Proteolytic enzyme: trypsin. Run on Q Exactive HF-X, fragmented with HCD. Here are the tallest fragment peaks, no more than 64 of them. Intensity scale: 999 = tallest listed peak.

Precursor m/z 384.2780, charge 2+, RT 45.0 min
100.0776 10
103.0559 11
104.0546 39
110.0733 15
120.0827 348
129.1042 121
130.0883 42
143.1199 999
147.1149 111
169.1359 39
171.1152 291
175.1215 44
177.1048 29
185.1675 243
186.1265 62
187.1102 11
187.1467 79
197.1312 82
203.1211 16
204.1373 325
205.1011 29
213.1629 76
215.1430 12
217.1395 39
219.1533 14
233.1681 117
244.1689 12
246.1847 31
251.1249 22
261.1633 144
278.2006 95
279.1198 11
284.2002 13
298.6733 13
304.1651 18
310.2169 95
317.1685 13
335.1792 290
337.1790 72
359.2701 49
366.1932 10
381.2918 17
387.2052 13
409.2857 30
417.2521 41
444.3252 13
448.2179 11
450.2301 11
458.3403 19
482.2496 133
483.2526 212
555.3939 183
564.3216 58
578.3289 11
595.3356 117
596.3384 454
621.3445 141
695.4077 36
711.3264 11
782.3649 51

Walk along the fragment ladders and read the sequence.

The precursor ion at m/z 384.2780 carries charge 2+, so its neutral mass is 766.541 Da.

y ions in order from the C-terminus, measured from water plus a proton (19.018):
y1 147.1149: +128.0971 = K
y2 246.1847: +99.0698 = V
y3 359.2701: +113.0854 = L/I
y4 458.3403: +99.0702 = V
y5 555.3939: +97.0536 = P
Going from the last y ion to the whole peptide (MH+): 212.15 = a gap that may be L/I + V (this step gives no order)

b ions read from the N-terminal end; the starting point is a proton (1.007):
b2 213.1629: +212.1556 = a gap that may be L/I + V (this step gives no order)
b3 310.2169: +97.0540 = P
b4 409.2857: +99.0688 = V
Step from the last b ion to MH+ less water: 340.25 = residues left unassigned

Partial sequence: [gap 212.1556]PVLVK. Mass does not tell L from I, so L stands for either.

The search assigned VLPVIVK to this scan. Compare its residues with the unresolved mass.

212.1556: VL, 212.152 by calculation
Peptide mass: 766.532 Da (calculated).

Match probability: 99%
Fragment annotation:
129.10: y1-18
130.09: y1-17
147.11: y1
185.17: a2
213.16: b2
246.18: y2
278.20: y5^2
310.22: b3
359.27: y3
381.29: a4
409.29: b4
458.34: y4
555.39: y5